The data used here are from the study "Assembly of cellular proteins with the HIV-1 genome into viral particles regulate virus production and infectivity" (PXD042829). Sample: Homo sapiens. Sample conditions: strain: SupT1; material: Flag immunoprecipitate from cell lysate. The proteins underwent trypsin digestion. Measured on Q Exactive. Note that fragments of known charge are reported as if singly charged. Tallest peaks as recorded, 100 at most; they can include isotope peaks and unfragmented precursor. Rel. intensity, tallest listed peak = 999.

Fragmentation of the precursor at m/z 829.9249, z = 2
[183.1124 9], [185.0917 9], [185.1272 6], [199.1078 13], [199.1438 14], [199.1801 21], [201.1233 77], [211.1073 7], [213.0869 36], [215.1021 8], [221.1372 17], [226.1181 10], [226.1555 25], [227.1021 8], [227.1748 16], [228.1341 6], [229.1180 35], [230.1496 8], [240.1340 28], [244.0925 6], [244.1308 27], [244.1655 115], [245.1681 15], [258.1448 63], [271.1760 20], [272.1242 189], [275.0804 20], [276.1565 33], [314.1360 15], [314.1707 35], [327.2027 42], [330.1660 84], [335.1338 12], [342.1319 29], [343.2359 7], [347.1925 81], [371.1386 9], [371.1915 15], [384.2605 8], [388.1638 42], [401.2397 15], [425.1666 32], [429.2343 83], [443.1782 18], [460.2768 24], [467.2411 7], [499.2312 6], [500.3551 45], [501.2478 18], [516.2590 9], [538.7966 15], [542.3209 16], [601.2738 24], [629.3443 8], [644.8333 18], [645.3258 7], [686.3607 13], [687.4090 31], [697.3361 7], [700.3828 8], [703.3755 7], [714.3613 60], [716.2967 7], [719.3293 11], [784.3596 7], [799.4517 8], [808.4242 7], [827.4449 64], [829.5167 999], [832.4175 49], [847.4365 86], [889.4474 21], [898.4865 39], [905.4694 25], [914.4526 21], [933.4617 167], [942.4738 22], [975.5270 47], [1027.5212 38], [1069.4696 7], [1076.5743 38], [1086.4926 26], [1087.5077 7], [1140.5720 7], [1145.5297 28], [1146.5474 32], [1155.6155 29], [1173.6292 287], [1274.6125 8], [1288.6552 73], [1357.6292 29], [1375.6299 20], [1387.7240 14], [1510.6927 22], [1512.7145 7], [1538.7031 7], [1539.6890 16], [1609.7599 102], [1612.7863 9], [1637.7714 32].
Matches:
#1 [Carbamyl]-EVVDPTKC[Carbamidomethyl]NLLAEK (fairly confident, 90%)
Modified residues: carbamylation on the N-terminus and carbamidomethylation on C8 | Chemical formula: C70H119N19O25S | Calculated monoisotopic mass: 1657.8345 Da | Matched intensity: 35% | Bonds covered: 12 of 13 | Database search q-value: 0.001 | Protein: Alpha-2-HS-glycoprotein (AHSG, P12763) | Stretches of unproven order: E1-V2
Labelled peaks: 244.13 (a2), 258.14 (y2-H2O), 272.12 (b2), 276.16 (y2), 314.14 (internal DPT), 314.17 (internal VVD), 327.20 (internal PTK), 330.17 (y3-NH3), 347.19 (y3), 371.19 (b3), 388.16 (internal C[Carbamidomethyl]NL), 460.28 (y4), 501.25 (internal C[Carbamidomethyl]NLL), 516.26 (internal KC[Carbamidomethyl]NL), 538.80 (y9²⁺), 601.27 (internal PTKC[Carbamidomethyl]N), 644.83 (y11²⁺), 687.41 (y6), 714.36 (internal PTKC[Carbamidomethyl]NL), 847.44 (y7), 975.53 (y8), 1069.47 (b9-NH3), 1076.57 (y9), 1086.49 (b9), 1155.62 (y10-H2O), 1173.63 (y10), 1288.66 (y11), 1387.72 (y12), 1512.71 (b13)